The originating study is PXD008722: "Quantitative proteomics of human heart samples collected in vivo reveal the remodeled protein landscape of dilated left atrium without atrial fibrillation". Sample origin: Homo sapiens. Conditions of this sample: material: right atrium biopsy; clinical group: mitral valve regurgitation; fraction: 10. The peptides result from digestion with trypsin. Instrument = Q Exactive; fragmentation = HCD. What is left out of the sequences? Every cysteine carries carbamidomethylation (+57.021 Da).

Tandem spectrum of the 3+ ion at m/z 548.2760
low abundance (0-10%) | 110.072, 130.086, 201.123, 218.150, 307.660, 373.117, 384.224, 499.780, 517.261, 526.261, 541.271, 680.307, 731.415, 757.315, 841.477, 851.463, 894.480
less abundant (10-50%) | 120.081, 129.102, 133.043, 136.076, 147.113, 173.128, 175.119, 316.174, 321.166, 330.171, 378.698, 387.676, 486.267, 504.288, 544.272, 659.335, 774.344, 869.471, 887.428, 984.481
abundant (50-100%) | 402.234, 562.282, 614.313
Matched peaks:
147.113,y1+
218.150,y2+
402.234,y4+
517.261,y5+
614.313,y6+
307.660,y6++
774.344,y7+
387.676,y7++
887.428,y8+
984.481,y9+
541.271,y10++
562.282,b6+
659.335,b7+
330.171,b7++
378.698,b8++
869.471,b9+
129.102,y1-H2O+
130.086,y1-NH3+
201.123,y2-NH3+
384.224,y4-H2O+
757.315,y7-NH3+
544.272,b6-H2O+
321.166,b7-H2O++
851.463,b9-H2O+
841.477,a9+
373.117,int. CPD
680.307,int. PPICPD
133.043,Imm-C(cam)
Sequence: KSSATSPPICPDPSAK (99%)
PTMs: only the fixed ones
Elemental formula: C69H115N19O25S
Theoretical neutral mass: 1641.8032 Da
Precursor error: +1.8 ppm
Matched intensity: 83%
Bond coverage: 9 of 15
Taxon: Homo sapiens
Neutral mass: 1641.806 Da